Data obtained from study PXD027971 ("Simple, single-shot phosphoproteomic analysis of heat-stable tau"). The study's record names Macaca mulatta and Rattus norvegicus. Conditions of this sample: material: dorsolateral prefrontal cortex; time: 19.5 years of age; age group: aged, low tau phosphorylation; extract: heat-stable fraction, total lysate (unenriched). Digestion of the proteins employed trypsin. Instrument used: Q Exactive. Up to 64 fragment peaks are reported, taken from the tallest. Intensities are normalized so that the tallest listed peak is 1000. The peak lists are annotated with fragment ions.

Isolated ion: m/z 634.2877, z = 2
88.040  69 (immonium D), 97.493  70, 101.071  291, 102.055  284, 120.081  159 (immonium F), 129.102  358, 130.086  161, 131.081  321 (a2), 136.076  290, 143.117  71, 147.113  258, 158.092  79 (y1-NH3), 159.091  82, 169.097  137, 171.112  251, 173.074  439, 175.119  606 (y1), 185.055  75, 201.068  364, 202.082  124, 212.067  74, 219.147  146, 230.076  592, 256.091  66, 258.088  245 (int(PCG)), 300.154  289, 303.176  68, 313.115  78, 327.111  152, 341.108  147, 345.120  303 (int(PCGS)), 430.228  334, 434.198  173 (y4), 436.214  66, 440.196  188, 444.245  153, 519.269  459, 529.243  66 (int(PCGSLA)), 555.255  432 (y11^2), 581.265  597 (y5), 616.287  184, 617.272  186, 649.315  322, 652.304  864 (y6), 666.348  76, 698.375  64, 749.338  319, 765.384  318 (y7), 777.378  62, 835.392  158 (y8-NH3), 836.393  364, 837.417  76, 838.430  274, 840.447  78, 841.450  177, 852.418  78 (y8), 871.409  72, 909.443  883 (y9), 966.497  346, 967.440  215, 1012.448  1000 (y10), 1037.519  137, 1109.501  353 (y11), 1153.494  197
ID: SAPCGSLAFSGDR, 99%
Modifications: none
Chemical formula: C52H82N16O19S
Calculated mass: 1266.5663 Da
Mass error: -4.3 ppm
Share of listed intensity explained: 42%
Backbone bonds with an ion: 9 of 12
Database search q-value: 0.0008
Observed mass: 1266.561 Da
Order not fixed by the main ion series: S1-A2, S10-D12